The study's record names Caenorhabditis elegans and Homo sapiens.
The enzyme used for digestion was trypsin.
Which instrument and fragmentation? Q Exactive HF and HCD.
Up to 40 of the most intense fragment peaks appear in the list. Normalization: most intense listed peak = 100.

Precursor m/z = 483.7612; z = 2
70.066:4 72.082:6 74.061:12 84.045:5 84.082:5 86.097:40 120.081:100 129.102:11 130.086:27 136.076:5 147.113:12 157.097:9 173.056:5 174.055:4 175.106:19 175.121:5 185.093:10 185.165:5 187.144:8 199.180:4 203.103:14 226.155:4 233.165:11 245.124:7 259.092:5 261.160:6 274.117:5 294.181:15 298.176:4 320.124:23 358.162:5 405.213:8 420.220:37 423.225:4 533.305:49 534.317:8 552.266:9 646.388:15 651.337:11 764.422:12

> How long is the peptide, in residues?
8 residues in total.

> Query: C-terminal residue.
Lysine, K.

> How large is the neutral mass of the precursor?
Neutral mass = 2 × (m/z − 1.00728) = 965.508 Da.

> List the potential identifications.
  TTLVEEFK - near certain

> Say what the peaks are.
immonium V at 72.082, a1 at 74.061, immonium E-H2O at 84.045, immonium K-NH3 at 84.082, immonium L/I at 86.097, immonium F at 120.081, y1-H2O at 129.102, y1-NH3 at 130.086, y1 at 147.113, a2 at 175.106, b2-H2O at 185.093, b2 at 203.103, int. EE at 259.092, y2 at 294.181, b3-H2O at 298.176, int. VEE at 358.162, y3-H2O at 405.213, y3 at 423.225, y4 at 552.266, y5 at 651.337, y6 at 764.422

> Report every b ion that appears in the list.
b2.

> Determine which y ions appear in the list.
y1, y2, y3, y4, y5 and y6.

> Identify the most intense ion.
The signal at m/z 120.081 is annotated immonium F: the immonium ion of phenylalanine.

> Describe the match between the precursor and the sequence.
A theoretical m/z of 483.7608 puts the error at +0.9 ppm.